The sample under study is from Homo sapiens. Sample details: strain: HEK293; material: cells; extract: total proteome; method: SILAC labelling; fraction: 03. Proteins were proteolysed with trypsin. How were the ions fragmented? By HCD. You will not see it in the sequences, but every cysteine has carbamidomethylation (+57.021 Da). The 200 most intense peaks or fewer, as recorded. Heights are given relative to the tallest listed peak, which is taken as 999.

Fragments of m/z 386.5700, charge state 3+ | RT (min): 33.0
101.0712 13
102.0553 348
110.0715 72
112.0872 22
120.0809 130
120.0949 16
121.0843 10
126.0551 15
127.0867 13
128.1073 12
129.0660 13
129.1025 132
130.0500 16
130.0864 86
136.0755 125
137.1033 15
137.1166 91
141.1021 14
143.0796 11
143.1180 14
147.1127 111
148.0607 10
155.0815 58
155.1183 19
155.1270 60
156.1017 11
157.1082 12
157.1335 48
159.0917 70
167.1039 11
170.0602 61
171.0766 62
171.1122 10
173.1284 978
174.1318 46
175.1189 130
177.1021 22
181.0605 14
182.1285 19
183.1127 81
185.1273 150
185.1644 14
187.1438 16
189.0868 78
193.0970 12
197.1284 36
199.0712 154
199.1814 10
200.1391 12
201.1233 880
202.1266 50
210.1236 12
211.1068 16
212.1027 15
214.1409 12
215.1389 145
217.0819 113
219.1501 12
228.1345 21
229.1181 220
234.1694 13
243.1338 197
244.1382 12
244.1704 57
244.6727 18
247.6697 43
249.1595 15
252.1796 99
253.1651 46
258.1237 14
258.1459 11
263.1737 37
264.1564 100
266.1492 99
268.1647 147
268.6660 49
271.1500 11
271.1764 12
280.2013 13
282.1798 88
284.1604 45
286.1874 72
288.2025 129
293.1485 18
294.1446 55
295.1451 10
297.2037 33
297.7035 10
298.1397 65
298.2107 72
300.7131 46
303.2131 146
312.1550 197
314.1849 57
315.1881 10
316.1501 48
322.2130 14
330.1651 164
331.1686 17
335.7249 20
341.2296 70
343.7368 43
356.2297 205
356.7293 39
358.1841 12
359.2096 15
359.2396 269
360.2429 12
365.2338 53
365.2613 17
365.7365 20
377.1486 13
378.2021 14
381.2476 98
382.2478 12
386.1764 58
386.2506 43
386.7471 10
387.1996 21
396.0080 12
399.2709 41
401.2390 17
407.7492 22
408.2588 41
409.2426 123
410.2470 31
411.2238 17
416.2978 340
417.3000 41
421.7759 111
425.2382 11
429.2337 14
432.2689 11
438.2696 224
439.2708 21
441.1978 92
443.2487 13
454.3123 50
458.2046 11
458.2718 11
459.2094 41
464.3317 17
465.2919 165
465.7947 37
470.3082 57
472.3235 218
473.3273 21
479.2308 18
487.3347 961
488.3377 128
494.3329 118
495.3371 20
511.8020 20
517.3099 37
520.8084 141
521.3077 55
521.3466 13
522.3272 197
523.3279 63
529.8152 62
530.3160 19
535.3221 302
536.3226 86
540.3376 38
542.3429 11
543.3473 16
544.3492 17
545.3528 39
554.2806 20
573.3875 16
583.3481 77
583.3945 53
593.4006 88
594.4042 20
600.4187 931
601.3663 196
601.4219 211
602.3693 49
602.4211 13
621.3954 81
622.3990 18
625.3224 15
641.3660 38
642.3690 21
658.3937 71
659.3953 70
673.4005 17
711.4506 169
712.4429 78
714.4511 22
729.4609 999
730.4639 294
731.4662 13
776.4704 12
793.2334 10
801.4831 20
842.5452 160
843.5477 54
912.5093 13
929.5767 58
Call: VESLELAIRK [90%]
Calculated mass: 1156.6816 Da; Intensity explained: 57%; From protein: Paladin (PALD1, Q9ULE6); Location: 201-210; Neutral mass: 1156.688 Da
Ions assigned:
- y1, 147.1127
- y2, 303.2131
- y3, 416.2978
- y4, 487.3347
- y4²⁺, 244.1704
- y5, 600.4187
- y5²⁺, 300.7131
- y6, 729.4609
- y6²⁺, 365.2338
- y7, 842.5452
- y7²⁺, 421.7759
- y8, 929.5767
- y8²⁺, 465.2919
- y9²⁺, 529.8152
- b2, 229.1181
- b3, 316.1501
- b4, 429.2337
- y1-H2O, 129.1025
- y1-NH3, 130.0864
- y2-NH3, 286.1874
- y3-NH3, 399.2709
- y3-NH3²⁺, 200.1391
- y4-NH3, 470.3082
- y5-NH3, 583.3945
- y6-H2O, 711.4506
- y6-H2O²⁺, 356.2297
- y9-H2O²⁺, 520.8084
- b2-H2O, 211.1068
- b3-H2O, 298.1397
- b4-H2O, 411.2238
- a2, 201.1233
- a4, 401.2390
- internal LA-CO, 157.1335
- internal LA, 185.1273
- internal ES-CO, 189.0868
- internal ES-H2O, 199.0712
- internal LE-CO, 215.1389
- internal ES, 217.0819
- internal LE, 243.1338
- internal LAI, 298.2107
- internal ESL-H2O, 312.1550
- internal ESL, 330.1651
- internal AIR, 341.2296
- internal SLEL, 443.2487
- internal LAIR, 454.3123
- internal ESLE, 459.2094
- immonium E, 102.0553
- immonium R-NH3, 112.0872
- a2 M+1, 202.1266
- internal LE M+1, 244.1382
- y4²⁺ M+1, 244.6727
- internal ESL M+1, 331.1686
- y6-H2O²⁺ M+1, 356.7293
- y6²⁺ M+1, 365.7365
- y3 M+1, 417.3000
- y8²⁺ M+1, 465.7947
- y4 M+1, 488.3377
- y9-H2O²⁺ M+1, 521.3077
- y9²⁺ M+1, 530.3160
- y5 M+1, 601.4219
- y5 M+2, 602.4211
- y6 M+1, 730.4639
- y6 M+2, 731.4662
- y7 M+1, 843.5477